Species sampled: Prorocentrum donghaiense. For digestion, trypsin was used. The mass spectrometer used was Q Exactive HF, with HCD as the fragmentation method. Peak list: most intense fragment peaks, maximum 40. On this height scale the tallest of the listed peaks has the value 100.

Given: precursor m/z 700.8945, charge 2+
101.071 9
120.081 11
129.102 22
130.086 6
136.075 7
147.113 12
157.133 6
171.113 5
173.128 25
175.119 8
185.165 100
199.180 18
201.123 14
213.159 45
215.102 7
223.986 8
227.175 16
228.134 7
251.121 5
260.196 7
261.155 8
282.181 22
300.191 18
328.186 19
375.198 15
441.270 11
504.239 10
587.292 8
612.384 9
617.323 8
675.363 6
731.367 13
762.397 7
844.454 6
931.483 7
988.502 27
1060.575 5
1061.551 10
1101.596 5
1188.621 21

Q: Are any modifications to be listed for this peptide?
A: The answer is no.

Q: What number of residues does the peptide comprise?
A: Peptide length = 13 residues.

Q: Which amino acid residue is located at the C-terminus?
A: That is lysine (K).

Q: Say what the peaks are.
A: 147.113 [y1+] | 261.155 [y2+] | 375.198 [y3+] | 504.239 [y4+] | 617.323 [y5+] | 731.367 [y6+] | 844.454 [y7+] | 931.483 [y8+] | 988.502 [y9+] | 1101.596 [y10+] | 1188.621 [y11+] | 213.159 [b2+] | 300.191 [b3+] | 129.102 [y1-H2O+] | 130.086 [y1-NH3+] | 282.181 [b3-H2O+] | 185.165 [a2+] | 171.113 [int(LG)] | 173.128 [int(IS-CO)] | 201.123 [int(IS)] | 228.134 [int(IN)]

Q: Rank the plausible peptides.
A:
#1 VISLGSINLENNK	90%